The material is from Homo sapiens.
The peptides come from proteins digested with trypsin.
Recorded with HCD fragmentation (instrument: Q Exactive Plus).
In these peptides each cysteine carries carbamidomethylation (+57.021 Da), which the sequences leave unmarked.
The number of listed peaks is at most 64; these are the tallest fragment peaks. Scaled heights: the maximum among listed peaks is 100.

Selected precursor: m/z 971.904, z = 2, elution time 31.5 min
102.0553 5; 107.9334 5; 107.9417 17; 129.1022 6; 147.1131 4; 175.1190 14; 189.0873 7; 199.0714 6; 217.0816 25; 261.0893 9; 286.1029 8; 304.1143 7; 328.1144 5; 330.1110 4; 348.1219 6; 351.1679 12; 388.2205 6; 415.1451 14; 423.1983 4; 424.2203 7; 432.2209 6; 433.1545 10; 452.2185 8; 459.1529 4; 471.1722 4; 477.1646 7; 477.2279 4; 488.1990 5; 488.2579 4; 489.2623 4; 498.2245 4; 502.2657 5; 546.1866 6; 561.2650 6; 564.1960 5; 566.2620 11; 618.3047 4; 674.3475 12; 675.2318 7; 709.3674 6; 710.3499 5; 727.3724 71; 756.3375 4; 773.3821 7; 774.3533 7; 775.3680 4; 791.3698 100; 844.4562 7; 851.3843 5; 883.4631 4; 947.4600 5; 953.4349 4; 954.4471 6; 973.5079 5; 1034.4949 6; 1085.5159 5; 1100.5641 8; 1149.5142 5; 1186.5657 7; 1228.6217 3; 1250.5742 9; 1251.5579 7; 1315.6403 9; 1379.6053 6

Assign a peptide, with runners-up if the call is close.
{"SESEMETDSGVPQNTGM[+15.9949]K": 0.99}

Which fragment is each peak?
imm E at 102.0553, y1-H2O at 129.1022, y1 at 147.1131, a2 at 189.0873, b2-H2O at 199.0714, b2 at 217.0816, internal-EM at 261.0893, b3-H2O at 286.1029, b3 at 304.1143, internal-SEM-H2O at 330.1110, internal-SEM at 348.1219, y3 at 351.1679, y4-CH4SO at 388.2205, b4-H2O at 415.1451, b4 at 433.1545, y4 at 452.2185, internal-ESEM at 477.1646, b5-H2O at 546.1866, b5 at 564.1960, y5 at 566.2620, b6-H2O at 675.2318, y7-CH4SO at 727.3724, y7-NH3 at 774.3533, y7 at 791.3698, y9-CH4SO at 883.4631, y9 at 947.4600, y10 at 1034.4949, y11-CH4SO at 1085.5159, y11 at 1149.5142, y12-CH4SO at 1186.5657, y12 at 1250.5742, y13 at 1379.6053

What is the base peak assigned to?
That's y7 at m/z 791.3698, in other words the last 7 residues (PQNTGMK), charge 1+.

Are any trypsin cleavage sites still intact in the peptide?
None.

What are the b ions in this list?
b2, b3, b4 and b5.

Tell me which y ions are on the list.
y1, y3, y4, y5, y7, y9, y10, y11, y12 and y13.